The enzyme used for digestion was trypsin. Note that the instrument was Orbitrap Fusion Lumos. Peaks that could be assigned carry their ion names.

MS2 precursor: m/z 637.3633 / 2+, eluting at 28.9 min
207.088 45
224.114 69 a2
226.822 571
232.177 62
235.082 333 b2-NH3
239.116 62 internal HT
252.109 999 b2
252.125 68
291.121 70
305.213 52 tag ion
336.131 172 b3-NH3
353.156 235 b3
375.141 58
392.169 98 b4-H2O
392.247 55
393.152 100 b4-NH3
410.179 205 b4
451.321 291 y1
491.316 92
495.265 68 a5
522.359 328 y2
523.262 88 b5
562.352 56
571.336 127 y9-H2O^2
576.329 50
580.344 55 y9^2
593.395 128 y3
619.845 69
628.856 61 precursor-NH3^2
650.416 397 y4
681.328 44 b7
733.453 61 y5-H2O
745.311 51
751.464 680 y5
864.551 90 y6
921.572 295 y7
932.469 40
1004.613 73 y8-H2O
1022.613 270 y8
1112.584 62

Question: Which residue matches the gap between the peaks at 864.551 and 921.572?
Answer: It works out to 57.021, which fits glycine (G) (residue mass 57.021).

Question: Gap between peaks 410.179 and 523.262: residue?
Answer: They sit 113.083 apart, and that matches leucine or isoleucine (L/I) (residue mass 113.084).

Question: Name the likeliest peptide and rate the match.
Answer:
  NHTGITGAAK(+304.21): 0.99